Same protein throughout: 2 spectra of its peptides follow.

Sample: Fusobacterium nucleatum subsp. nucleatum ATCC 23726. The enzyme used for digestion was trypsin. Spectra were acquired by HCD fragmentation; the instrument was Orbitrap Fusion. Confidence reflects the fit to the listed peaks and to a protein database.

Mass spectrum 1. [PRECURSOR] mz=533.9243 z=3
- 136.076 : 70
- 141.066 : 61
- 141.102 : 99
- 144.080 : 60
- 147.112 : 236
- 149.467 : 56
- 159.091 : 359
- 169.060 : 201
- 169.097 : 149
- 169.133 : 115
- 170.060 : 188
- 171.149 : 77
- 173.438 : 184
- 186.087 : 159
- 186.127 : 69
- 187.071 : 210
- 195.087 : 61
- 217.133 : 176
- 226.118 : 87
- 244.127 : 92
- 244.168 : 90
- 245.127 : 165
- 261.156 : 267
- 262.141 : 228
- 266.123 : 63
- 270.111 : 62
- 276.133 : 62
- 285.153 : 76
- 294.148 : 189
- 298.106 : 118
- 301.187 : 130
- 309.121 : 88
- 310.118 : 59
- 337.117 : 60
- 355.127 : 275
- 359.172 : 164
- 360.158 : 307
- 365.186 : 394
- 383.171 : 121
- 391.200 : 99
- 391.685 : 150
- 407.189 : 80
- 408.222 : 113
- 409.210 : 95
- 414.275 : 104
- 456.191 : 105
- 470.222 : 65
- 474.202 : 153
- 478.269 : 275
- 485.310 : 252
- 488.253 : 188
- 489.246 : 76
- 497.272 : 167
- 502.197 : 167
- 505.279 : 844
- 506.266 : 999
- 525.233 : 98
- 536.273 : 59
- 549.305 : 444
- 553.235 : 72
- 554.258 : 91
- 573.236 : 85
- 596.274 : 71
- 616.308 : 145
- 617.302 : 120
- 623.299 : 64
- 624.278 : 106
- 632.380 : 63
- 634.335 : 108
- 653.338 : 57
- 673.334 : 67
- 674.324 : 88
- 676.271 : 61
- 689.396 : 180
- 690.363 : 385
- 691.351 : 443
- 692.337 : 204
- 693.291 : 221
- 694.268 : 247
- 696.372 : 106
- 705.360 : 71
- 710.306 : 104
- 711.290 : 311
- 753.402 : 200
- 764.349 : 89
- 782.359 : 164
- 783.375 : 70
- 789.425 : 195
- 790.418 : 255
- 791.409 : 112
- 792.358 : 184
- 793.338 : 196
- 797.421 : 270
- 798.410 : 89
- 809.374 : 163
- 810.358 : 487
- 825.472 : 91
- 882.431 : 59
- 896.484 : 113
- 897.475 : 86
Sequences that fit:
  WAGHDSGVVGQPFS(+27.99)K | 0.90
Annotated peaks:
m/z 147.11: y1
m/z 159.09: imm(W)
m/z 244.13: y2-H2O
m/z 262.14: y2
m/z 310.12: internal-GHD
m/z 360.16: internal-PFS(+27.99)
m/z 391.20: y3-H2O
m/z 409.21: y3
m/z 488.25: y4-H2O
m/z 489.25: y4-NH3
m/z 506.27: y4
m/z 596.27: b12^2+
m/z 616.31: y5-H2O
m/z 617.30: y5-NH3
m/z 634.34: y5
m/z 673.33: y6-H2O
m/z 674.32: y6-NH3
m/z 691.35: y6
m/z 693.29: b7-H2O
m/z 711.29: b7
m/z 782.36: a8
m/z 790.42: y7
m/z 792.36: b8-H2O
m/z 810.36: b8

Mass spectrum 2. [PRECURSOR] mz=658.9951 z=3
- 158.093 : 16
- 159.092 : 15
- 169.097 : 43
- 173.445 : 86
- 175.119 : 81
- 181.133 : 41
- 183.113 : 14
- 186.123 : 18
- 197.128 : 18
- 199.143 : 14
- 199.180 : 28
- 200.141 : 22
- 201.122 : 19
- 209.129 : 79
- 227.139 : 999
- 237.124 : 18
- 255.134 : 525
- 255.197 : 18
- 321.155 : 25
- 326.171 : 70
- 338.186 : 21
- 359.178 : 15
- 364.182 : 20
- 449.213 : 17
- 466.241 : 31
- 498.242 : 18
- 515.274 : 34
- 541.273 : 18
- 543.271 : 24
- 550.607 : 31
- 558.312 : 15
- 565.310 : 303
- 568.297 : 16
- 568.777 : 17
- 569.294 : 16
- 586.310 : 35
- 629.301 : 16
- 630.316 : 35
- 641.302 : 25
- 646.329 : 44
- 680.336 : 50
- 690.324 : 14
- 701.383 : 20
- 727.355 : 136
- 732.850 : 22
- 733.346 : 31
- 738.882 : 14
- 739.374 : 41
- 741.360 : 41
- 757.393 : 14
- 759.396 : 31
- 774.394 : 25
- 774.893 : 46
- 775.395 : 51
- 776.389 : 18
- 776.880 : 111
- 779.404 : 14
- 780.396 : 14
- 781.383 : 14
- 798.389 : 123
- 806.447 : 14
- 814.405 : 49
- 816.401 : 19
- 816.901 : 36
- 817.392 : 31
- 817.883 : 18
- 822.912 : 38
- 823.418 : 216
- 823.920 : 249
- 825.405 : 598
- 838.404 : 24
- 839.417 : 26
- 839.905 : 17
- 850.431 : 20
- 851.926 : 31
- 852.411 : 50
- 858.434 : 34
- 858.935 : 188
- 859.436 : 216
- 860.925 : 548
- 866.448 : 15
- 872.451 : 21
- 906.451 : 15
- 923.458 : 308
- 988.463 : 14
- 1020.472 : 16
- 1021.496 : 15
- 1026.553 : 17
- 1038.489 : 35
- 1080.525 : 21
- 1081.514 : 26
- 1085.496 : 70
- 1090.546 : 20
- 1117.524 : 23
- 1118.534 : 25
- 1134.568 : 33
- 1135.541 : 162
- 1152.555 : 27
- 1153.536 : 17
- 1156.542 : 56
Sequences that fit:
  EVTPAWRPN(+0.98)GSVDVQYR | 0.98
Annotated peaks:
m/z 158.09: y1-NH3
m/z 159.09: imm(W)
m/z 175.12: y1
m/z 201.12: a2
m/z 321.16: y2-NH3
m/z 338.19: y2
m/z 449.21: y3-NH3
m/z 466.24: y3
m/z 565.31: y4
m/z 646.33: y11^2+
m/z 680.34: y5
m/z 739.37: y12^2+
m/z 774.89: y13^2+
m/z 775.40: y13^2+ isotope
m/z 779.40: y6
m/z 814.41: y14-H2O^2+
m/z 823.42: y14^2+
m/z 823.92: y14^2+ isotope
m/z 866.45: y7
m/z 923.46: y8
m/z 1020.47: y9-H2O
m/z 1038.49: y9
m/z 1117.52: y10-H2O
m/z 1118.53: y10-NH3
m/z 1135.54: y10

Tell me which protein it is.
Major outer membrane protein (PSR69_01765, A0AAX3MBK8).

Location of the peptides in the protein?
EVTPAWRPNGSVDVQYR (49-65), WAGHDSGVVGQPFSK (199-213).

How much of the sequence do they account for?
9% of the protein: 32 of 367 residues.